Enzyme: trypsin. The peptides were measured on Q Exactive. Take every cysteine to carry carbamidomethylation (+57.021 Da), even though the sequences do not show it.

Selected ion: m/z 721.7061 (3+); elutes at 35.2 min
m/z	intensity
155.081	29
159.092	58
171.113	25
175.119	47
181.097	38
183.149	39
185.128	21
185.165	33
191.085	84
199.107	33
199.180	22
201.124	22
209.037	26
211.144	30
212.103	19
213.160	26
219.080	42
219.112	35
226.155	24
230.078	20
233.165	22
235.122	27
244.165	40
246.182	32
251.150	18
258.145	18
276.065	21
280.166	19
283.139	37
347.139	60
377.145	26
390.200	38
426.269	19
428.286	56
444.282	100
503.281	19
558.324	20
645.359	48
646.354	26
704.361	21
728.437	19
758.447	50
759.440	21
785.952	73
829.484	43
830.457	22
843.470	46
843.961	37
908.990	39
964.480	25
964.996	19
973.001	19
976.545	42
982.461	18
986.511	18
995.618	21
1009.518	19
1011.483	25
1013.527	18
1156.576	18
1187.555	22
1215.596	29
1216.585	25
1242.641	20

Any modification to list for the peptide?
Yes; oxidation on M1 and deamidation on N5.

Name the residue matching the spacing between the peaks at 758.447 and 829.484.
Measured gap 71.037 versus residue mass 71.037: a match to alanine (A).

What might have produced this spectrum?
M(ox)AQMN(deam)DRPIIFALSNPTVK - firm

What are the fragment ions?
246.182 y2 | 444.282 y4 | 558.324 y5 | 645.359 y6 | 758.447 y7 | 829.484 y8 | 976.545 y9 | 728.437 y13++ | 785.952 y14++ | 843.470 y15++ | 908.990 y16++ | 219.080 b2 | 347.139 b3 | 1187.555 b10 | 426.269 y4-H2O | 155.081 b2-CH4SO | 283.139 b3-CH4SO | 191.085 a2

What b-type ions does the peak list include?
b2, b3 and b10.

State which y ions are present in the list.
y2, y4, y5, y6, y7, y8, y9, y13, y14, y15 and y16.

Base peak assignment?
The ion at m/z 444.282 is y4, corresponding to the last 4 residues (PTVK), charge 1+.

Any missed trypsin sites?
None were missed.